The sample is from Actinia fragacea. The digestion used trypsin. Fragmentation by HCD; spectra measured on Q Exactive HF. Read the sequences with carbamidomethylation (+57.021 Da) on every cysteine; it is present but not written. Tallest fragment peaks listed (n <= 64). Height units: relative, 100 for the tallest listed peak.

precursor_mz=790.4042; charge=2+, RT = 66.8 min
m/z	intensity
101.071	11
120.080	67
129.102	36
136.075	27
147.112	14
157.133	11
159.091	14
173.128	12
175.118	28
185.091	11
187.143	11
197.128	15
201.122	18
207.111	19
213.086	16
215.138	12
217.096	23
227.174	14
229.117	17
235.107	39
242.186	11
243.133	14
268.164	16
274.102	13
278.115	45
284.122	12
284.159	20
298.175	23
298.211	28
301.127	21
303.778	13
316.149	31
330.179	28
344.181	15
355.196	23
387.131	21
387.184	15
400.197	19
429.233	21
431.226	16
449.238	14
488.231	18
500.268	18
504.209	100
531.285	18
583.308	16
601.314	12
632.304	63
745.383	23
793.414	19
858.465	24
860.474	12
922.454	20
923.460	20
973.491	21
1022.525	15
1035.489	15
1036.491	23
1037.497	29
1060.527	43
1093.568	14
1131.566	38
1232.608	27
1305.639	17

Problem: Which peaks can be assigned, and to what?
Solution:
ion	m/z
y2 +CV	278.12
y4 +PE	504.21
y5 +K	632.30
y6 +L	745.38
y7 +L	858.47
y8 +D	973.49
y9 +S	1060.53
y10 +A	1131.57
y11 +T	1232.61
b2 +FS	235.11
b4 +LT	449.24
b2-H2O	217.10
b3-H2O	330.18
b4-H2O	431.23
a2	207.11
SL-CO internal	173.13
LT-CO internal	187.14
LT-H2O internal	197.13
SL internal	201.12
LT internal	215.14
LL internal	227.17
DL internal	229.12
LK internal	242.19
ASD internal	274.10
SDL internal	316.15
KPE internal	355.20
PEC internal	387.13
ASDL internal	387.18
SDLL internal	429.23
imm F	120.08

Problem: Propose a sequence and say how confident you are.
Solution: FSLTASDLLKPECV
Estimated confidence: 99%

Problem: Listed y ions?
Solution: y2, y4, y5, y6, y7, y8, y9, y10 and y11.

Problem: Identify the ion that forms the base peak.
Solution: The peak at m/z 504.209 is assigned to y4, which represents the last 4 residues (PECV), charge 1+.

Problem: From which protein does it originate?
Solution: Lethal(2) giant larvae protein homolog 1-like isoform X1 (LOC116296285, A0A6P8I5D4, Actinia tenebrosa), residues 907 to 920.